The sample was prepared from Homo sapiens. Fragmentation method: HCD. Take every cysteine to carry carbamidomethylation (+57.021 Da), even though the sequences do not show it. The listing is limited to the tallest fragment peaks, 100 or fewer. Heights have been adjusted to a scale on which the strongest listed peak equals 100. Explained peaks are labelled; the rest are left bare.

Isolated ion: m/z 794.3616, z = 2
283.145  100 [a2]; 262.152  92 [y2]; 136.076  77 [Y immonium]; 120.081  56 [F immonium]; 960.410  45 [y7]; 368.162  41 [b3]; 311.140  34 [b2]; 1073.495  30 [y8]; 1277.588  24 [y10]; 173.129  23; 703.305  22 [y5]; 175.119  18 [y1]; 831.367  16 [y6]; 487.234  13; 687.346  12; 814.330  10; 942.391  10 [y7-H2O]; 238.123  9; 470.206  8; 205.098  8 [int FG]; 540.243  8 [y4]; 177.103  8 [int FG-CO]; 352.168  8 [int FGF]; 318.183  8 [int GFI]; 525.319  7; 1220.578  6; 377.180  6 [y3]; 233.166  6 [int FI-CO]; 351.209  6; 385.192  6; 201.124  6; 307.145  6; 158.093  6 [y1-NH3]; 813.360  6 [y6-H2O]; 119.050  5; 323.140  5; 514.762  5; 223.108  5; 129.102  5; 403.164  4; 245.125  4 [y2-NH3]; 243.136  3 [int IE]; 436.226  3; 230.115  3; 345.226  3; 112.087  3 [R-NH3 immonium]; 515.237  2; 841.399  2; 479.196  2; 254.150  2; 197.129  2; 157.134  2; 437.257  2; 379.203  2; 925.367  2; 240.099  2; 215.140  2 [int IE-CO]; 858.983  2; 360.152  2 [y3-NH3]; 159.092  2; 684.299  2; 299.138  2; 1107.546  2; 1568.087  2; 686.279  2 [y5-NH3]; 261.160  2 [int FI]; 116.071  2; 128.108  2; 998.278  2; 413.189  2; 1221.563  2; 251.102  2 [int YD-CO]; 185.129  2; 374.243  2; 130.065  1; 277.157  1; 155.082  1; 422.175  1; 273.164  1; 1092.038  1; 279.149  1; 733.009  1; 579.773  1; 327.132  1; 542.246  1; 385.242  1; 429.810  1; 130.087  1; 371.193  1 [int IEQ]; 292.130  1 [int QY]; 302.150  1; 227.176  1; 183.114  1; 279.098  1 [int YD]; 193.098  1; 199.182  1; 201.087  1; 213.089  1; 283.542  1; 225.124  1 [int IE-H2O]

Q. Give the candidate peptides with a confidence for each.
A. YFGFIEQYYDSR - 0.99

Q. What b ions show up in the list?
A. b2 and b3.

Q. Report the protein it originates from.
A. TBC1 domain family member 22B (TBC1D22B, Q9NU19), residues 245 to 256.

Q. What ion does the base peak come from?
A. The identity of the m/z 283.145 peak is a2: the first 2 residues (YF), charge 1+, minus CO.

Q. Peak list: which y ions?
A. y1, y2, y3, y4, y5, y6, y7, y8 and y10.